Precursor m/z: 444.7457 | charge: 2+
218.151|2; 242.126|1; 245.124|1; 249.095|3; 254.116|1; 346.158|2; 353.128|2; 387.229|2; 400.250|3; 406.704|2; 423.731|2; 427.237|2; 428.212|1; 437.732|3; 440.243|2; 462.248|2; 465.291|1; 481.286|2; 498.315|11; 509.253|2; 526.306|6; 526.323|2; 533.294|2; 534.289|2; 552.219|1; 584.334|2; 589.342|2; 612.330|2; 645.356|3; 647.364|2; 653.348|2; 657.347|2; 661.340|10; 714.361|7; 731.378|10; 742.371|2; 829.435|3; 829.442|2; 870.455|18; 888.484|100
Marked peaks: y4 462.248, y5 533.294, y6 661.340, b4 427.237, b5 526.306, b6 657.347, b7 714.361, y3-NH3 346.158, a5 498.315, precursor 888.484
Matches: {"RAQAVMGR": "90%"}
Mods: none | Monoisotopic mass: 887.4760 Da | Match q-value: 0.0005 | Residues the ladder does not order: R1-A2

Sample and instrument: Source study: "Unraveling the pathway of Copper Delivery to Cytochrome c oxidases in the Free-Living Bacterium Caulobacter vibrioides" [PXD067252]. Organism(s): Caulobacter vibrioides NA1000. Conditions of this sample: strain: NA1000; material: whole cells. enzyme=trypsin. The mass spectrometer used for acquisition was timsTOF Pro.